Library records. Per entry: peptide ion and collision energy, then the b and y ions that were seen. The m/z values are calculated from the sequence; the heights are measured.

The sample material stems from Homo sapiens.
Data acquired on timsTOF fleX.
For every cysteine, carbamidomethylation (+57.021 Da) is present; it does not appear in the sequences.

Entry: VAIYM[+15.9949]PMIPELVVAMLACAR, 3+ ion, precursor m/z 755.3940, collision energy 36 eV
721.348	215	y(6)
792.385	431	y(7)
822.389	196	b(7)
891.454	705	y(8)
935.473	450	b(8)
990.522	587	y(9)
1032.526	235	b(9)
1103.606	764	y(10)
1161.568	999	b(10)

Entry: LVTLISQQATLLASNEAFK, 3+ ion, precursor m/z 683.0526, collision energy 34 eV
494.261	691	y(4)
608.304	558	y(5)
867.475	147	y(16)++
879.457	147	y(8)
883.525	764	b(8)
954.562	999	b(9)
992.541	970	y(9)
1055.609	147	b(10)
1093.589	661	y(10)
1164.626	426	y(11)

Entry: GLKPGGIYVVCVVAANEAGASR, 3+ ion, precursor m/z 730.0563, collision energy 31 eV
622.347	125	b(12)++
846.406	182	y(9)
885.519	125	b(9)
899.980	908	b(18)++
945.475	738	y(10)
945.481	601	y(19)++
984.588	999	b(10)
1007.525	329	b(21)++
1044.543	352	y(11)

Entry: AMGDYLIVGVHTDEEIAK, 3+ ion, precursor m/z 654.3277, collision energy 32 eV
704.346	946	y(6)
793.925	605	y(14)++
815.875	907	b(15)++
851.438	683	y(15)++
879.949	907	y(16)++
942.453	394	y(8)
945.469	999	y(17)++
1041.521	605	y(9)
1098.543	592	y(10)
1197.611	644	y(11)

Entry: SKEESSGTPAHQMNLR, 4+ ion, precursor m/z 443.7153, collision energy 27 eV
556.254	836	b(11)++
799.367	672	b(15)++
869.441	636	y(7)
903.405	999	b(9)
966.494	272	y(8)

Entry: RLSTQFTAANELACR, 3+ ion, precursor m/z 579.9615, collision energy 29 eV
610.307	351	b(11)++
762.356	999	y(6)
833.393	135	y(7)
904.431	999	y(8)
905.484	756	b(8)
976.521	135	b(9)
1005.478	283	y(9)

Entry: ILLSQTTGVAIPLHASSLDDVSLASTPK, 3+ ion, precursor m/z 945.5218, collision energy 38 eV
869.455	465	y(17)++
913.535	116	b(9)
917.494	290	y(9)
925.997	779	y(18)++
961.515	430	y(19)++
984.572	407	b(10)
1011.049	232	y(20)++
1032.521	302	y(10)
1039.560	999	y(21)++
1066.583	314	b(21)++
1090.084	523	y(22)++
1097.656	116	b(11)
1140.608	825	y(23)++

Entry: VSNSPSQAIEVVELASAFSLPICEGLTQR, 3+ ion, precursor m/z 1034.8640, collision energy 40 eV
863.404	108	y(7)
884.447	196	b(9)
946.483	578	y(17)++
976.488	460	y(8)
996.017	304	y(18)++
1013.490	98	b(10)
1045.551	460	y(19)++
1073.541	999	y(9)
1112.558	813	b(11)
1186.625	911	y(10)